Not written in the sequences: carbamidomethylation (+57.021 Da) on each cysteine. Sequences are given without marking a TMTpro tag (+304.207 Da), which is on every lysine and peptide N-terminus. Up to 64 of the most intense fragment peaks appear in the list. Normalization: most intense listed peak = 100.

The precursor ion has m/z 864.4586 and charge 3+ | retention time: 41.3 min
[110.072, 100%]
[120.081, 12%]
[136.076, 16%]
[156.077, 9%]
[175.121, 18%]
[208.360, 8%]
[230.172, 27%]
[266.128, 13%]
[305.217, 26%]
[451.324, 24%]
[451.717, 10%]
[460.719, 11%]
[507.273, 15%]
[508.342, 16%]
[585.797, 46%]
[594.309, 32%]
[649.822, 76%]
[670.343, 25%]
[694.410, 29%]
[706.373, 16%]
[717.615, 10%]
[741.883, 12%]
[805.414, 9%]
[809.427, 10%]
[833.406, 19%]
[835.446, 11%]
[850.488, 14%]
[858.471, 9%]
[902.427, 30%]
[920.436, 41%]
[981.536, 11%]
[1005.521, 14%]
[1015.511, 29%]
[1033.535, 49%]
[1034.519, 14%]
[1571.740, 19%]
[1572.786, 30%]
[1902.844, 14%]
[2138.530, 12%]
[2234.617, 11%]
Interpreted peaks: 451.324 y1+ +K; 508.342 y2+ +G; 694.410 y4+ +GE; 850.488 y6+ +GV; 981.536 y7+ +M; 507.273 b2+ +DS; 670.343 b3+ +Y; 833.406 b4+ +Y; 920.436 b5+ +S; 1033.535 b6+ +I; 585.797 b7++ +H; 649.822 b8++ +Q; 706.373 b9++ +I; 741.883 b10++ +A; 1034.519 y16-NH3++; 902.427 b5-H2O+; 1015.511 b6-H2O+; 805.414 a4+; 1005.521 a6+; 266.128 internal HQ; 110.072 imm. H; 136.076 imm. Y; 305.217 whole tag
Best hit: DSYYSIHQIAQMGVGEGK [secure, 99%]
Calculated mass: 2590.3347 Da
Share of listed intensity explained: 72%
Bond coverage: 14 of 17
Protein match: Cysteine protease ATG4B (Atg4b, Q8BGE6)
Residues: 120-137
Taxon: Mus musculus
Residues whose order the peaks leave open: D1-S2, G13-V14, G15-E16

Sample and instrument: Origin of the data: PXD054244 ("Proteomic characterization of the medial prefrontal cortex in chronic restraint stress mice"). This one is from Mus musculus. The protein sample was treated with trypsin for digestion. Instrument | Orbitrap Fusion Lumos.